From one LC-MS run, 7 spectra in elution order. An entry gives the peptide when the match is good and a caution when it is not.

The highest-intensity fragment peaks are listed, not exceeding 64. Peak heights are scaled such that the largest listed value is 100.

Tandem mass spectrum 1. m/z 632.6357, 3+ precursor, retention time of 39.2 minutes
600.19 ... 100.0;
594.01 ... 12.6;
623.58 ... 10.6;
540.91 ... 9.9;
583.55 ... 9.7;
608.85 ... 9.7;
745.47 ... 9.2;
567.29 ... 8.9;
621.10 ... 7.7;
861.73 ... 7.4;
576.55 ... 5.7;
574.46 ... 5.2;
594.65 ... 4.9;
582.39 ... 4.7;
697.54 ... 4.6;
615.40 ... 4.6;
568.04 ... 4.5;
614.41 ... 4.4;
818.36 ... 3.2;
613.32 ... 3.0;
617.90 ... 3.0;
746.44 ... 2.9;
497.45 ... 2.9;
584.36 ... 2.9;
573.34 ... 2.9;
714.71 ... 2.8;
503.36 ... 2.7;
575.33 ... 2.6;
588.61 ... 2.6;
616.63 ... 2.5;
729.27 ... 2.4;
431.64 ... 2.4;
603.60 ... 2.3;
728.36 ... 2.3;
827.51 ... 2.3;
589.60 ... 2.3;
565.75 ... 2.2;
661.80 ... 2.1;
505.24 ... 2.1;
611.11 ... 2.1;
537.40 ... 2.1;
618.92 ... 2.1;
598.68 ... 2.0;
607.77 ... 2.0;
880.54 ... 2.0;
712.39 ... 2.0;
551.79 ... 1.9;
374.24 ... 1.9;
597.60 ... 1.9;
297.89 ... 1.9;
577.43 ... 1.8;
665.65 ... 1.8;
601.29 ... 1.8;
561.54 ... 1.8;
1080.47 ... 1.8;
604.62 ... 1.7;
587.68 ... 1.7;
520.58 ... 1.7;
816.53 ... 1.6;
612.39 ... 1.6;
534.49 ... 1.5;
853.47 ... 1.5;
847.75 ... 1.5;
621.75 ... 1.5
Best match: PAEPPSTTVEAANGAEQAR
Assignment confidence: highly likely, 90%
Other candidates: -
Elemental formula: C78H126N24O31 | Matched intensity: 51% | Protein's organism: Mus musculus | Cleavage: one end was not made by the enzyme
Peak labels:
503.36: y4
574.46: y5
745.47: y7
608.85: y12^2+
505.24: b10^2+
540.91: b11^2+
661.80: b14^2+
697.54: b15^2+
613.32: y6-18
728.36: y7-17
567.29: b12-18^2+
600.19: y12-18^2+ or y12-17^2+
575.33: y5 isotope
746.44: y7 isotope

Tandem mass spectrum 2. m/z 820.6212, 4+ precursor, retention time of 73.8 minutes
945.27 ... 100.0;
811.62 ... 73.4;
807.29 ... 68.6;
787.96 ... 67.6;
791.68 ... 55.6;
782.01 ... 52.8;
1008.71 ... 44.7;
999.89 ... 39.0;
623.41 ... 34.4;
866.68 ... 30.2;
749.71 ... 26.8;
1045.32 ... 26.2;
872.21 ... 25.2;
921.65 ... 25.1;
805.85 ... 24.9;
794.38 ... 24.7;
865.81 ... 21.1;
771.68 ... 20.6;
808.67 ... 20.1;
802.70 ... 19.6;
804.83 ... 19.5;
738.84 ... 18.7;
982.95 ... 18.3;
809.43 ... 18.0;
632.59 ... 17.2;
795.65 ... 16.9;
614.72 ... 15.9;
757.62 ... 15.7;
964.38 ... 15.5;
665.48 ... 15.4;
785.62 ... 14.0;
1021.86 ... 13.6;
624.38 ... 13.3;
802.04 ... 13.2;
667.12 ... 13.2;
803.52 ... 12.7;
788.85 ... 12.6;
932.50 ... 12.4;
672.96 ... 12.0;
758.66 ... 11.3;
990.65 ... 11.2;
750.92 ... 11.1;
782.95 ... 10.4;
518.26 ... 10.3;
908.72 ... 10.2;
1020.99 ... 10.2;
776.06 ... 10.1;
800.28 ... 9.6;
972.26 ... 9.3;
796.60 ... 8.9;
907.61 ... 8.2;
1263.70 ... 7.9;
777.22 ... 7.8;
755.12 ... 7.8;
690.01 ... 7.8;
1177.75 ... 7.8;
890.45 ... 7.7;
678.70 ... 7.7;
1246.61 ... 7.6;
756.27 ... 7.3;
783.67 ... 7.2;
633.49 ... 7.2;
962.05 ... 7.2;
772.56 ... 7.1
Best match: HRSNSFSDEREFS[Phospho]APSTPTGTLEFAGGDAK picked at isotope +1
Assignment confidence: less likely, 30%
Other candidates: HRS[Phospho]NSFSDEREFSAPSTPTGTLEFAGGDAK picked at isotope +1 (less likely, 15%); HRSNS[Phospho]FSDEREFSAPSTPTGTLEFAGGDAK picked at isotope +1 (less likely, 15%); HRSNSFS[Phospho]DEREFSAPSTPTGTLEFAGGDAK picked at isotope +1 (less likely, 15%); something unlisted (less likely, 25%)
Localization is not certain.
Peak labels for the leading candidate:
518.26: y6
665.48: y7
794.38: y8
907.61: y9
1263.70: y13
783.67: y22^3+
791.68: b21^3+
890.45: y9-17
1246.61: y13-17
865.81: b14^2+ or b15-98^2+
982.95: y20-98^2+ or b27^3+
1008.71: b17^2+ or y10

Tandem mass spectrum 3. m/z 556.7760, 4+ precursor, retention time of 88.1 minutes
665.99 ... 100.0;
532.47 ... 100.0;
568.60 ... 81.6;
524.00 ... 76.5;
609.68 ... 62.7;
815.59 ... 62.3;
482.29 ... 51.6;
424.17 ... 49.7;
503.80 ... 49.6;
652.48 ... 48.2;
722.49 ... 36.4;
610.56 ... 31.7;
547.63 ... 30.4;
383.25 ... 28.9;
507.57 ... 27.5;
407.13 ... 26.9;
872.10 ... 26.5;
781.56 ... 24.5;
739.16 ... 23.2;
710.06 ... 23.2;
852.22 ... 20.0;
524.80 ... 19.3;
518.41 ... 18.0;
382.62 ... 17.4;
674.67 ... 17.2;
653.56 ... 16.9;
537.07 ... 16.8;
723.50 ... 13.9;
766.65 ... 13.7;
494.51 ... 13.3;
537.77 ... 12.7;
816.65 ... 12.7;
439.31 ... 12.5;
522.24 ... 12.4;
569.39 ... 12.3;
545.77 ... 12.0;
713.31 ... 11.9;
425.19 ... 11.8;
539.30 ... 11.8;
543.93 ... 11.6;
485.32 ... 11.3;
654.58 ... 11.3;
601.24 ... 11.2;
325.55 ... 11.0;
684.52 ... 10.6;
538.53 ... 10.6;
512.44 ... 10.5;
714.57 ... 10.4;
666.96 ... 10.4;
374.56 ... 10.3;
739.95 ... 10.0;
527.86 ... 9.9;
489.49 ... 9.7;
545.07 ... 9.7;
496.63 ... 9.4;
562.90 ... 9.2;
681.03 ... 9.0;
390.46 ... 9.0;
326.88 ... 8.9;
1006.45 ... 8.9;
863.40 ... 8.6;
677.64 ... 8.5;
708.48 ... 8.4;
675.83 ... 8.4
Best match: PS[Phospho]RTPEEEPLNLEGLVAHR
Assignment confidence: about even, 60%
Other candidates: PSRT[Phospho]PEEEPLNLEGLVAHR (about even, 40%)
Localization is not certain.
Protein's organism: Mus musculus
Peak labels for the leading candidate:
383.25: y3
482.29: y4
652.48: y6
781.56: y7
609.68: y11^2+
674.67: y12^2+
739.16: y13^2+
852.22: y15^2+
568.60: y15^3+
522.24: b4
1006.45: b8
665.99: b11^2+
722.49: b12^2+
815.59: b14^2+
872.10: b15^2+
424.17: b4-98
390.46: b7-98^2+
766.65: b14-98^2+
532.47: precursor-98^4+
425.19: b4-98 isotope
653.56: y6 isotope

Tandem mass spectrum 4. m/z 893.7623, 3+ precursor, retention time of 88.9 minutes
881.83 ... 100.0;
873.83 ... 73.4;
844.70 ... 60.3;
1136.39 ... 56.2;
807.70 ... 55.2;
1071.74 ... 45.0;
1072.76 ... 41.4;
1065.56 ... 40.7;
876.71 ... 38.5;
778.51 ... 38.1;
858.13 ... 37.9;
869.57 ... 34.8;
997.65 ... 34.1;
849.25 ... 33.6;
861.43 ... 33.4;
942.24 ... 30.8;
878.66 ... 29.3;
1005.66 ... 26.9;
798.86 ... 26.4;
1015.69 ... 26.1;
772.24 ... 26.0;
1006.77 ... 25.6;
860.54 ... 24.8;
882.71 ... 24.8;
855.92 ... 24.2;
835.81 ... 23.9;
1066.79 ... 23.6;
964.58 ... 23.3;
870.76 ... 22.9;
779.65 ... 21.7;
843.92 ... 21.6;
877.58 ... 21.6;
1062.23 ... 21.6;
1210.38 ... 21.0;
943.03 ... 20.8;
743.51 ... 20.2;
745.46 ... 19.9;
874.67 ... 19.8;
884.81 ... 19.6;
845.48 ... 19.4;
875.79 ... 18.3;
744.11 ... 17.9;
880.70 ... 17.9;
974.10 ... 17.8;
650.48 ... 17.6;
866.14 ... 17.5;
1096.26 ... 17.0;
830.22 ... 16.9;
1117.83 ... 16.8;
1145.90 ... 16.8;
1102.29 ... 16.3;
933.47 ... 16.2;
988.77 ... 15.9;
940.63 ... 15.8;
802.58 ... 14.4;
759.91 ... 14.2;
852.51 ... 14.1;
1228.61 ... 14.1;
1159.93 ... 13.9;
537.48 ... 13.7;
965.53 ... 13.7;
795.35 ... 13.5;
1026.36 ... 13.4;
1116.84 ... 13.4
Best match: ELEEISERLEEAGGATSVQIEM[Oxidation]NK picked at isotope +1
Assignment confidence: about even, 55%
Other candidates: ELEEISERLEEAGGATSVQ[Deamidated]IEM[Oxidation]NK (less likely, 5%); something unlisted (about even, 40%)
The 1 Da shift has two readings: isotope or deamidation.
Peak labels for the leading candidate:
650.48: y5
778.51: y6
964.58: y8
1065.56: y9
1228.61: b10
743.51: b13^2+
807.70: b15^2+
858.13: b16^2+
1071.74: b20^2+
1136.39: y10 or b21^2+
779.65: y6 isotope
965.53: y8 isotope

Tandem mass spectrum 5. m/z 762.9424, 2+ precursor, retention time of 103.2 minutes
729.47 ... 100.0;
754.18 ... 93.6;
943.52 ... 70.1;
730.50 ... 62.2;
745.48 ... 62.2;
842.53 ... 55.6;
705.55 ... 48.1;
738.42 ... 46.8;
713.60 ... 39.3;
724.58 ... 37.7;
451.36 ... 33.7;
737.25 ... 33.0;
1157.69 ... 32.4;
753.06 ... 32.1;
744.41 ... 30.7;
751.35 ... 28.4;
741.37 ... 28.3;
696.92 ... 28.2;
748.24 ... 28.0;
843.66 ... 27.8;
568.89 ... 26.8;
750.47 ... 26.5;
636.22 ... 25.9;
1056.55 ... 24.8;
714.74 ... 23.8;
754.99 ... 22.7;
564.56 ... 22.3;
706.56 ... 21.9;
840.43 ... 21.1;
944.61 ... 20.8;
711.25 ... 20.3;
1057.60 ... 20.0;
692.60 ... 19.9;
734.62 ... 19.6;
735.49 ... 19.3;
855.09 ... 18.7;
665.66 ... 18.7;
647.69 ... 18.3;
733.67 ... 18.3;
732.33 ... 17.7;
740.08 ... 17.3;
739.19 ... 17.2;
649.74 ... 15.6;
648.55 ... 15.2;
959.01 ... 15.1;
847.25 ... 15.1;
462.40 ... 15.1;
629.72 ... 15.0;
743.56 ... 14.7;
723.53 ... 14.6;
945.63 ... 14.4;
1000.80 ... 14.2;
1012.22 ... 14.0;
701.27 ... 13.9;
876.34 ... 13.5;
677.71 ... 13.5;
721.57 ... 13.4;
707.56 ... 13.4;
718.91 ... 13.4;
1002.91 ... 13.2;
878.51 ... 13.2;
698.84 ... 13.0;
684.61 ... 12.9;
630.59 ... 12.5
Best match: [Formyl]-LILTLTHGSVVSTR
Assignment confidence: about even, 50%
Other candidates: something unlisted (about even, 50%)
Peak labels:
462.40: y4
705.55: y7
842.53: y8
943.52: y9
1056.55: y10
1157.69: y11
692.60: y13^2+
451.36: b4-18
754.18: precursor-18^2+
706.56: y7 isotope
843.66: y8 isotope
944.61: y9 isotope
1057.60: y10 isotope

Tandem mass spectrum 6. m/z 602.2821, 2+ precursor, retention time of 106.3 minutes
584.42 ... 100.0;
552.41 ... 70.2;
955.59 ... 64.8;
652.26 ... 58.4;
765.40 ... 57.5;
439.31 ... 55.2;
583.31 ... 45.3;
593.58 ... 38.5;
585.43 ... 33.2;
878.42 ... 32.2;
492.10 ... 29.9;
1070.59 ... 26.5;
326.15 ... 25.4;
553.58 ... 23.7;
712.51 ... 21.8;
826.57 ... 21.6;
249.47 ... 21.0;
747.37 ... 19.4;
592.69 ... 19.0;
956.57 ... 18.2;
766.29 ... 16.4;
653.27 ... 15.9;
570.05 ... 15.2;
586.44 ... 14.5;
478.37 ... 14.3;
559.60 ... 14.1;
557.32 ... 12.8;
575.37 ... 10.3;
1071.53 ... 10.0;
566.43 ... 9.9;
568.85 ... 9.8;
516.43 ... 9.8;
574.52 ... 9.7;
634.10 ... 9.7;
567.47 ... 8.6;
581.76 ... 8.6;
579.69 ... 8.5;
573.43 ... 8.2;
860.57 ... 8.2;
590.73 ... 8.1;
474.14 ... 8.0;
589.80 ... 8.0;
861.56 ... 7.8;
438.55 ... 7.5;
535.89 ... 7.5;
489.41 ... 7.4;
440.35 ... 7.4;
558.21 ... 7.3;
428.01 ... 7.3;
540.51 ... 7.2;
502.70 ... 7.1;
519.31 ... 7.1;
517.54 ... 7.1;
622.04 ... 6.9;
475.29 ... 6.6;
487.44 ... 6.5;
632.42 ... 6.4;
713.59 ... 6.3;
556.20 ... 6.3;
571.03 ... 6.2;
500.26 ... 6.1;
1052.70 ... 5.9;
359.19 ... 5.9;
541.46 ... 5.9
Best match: [Formyl]-ALLLLC[Carbamidomethyl]GGEDD
Assignment confidence: highly likely, 90%
Other candidates: -
Elemental formula: C50H82N12O20S | Matched intensity: 53% | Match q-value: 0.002 | Protein's organism: Mus musculus
Peak labels:
492.10: y5
652.26: y6
765.40: y7
878.42: y8
326.15: b3
439.31: b4
552.41: b5
712.51: b6
826.57: b8
955.59: b9
1070.59: b10
747.37: y7-18
1052.70: b10-18
593.58: precursor-18^2+
440.35: b4 isotope
553.58: b5 isotope
653.27: y6 isotope
713.59: b6 isotope
766.29: y7 isotope
956.57: b9 isotope
1071.53: b10 isotope

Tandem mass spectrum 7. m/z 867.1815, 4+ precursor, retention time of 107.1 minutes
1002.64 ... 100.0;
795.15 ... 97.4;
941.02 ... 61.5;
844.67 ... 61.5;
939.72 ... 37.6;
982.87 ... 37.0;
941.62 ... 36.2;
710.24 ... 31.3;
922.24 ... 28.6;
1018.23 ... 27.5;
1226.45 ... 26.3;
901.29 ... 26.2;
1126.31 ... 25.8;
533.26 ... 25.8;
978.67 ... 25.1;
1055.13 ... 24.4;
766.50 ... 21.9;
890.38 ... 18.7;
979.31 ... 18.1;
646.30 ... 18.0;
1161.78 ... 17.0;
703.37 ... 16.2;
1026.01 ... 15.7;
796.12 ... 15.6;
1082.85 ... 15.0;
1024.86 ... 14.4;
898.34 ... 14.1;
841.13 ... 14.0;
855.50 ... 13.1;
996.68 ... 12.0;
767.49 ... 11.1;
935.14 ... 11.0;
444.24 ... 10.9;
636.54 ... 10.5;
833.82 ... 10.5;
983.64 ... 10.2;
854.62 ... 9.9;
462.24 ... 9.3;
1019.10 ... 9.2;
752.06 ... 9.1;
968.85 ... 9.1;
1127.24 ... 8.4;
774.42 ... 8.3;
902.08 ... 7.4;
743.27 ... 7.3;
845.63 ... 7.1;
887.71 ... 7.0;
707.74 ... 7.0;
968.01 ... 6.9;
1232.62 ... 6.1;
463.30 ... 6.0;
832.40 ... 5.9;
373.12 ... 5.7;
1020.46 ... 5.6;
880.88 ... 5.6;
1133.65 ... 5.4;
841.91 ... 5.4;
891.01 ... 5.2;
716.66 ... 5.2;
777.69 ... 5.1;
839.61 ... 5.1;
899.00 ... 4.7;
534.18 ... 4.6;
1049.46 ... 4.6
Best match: [Formyl]-FQSAAIGALQEASEAYLVGLFEDTNLC[Carbamidomethyl]AIHAK
Assignment confidence: highly likely, 85%
Other candidates: something unlisted (less likely, 15%)
Elemental formula: C154H237N39O50S | Matched intensity: 73% | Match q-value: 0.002
Peak labels:
636.54: y11^2+
710.24: y12^2+
766.50: y13^2+
795.15: y14^2+
844.67: y15^2+
901.29: y16^2+
982.87: y17^2+
1018.23: y18^2+
1082.85: y19^2+
1126.31: y20^2+
1161.78: y21^2+
1226.45: y22^2+
898.34: y24^3+
941.02: y26^3+
978.67: y27^3+
1002.64: y28^3+
1026.01: y29^3+
1055.13: y30^3+
462.24: b4
533.26: b5
646.30: b6
703.37: b7
774.42: b8
887.71: b9
833.82: b16^2+
890.38: b17^2+
939.72: b18^2+
968.01: b19^2+
1024.86: b20^2+
373.12: b3-18
880.88: b17-18^2+
444.24: b4-18 or b9^2+
534.18: b5 isotope

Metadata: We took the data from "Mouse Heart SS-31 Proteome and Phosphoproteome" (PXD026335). The sample under study is from Mus musculus. Peptides were produced with trypsin as the protease. Fragmentation by CID. Fragment masses are of low resolution, good to about 0.5 m/z.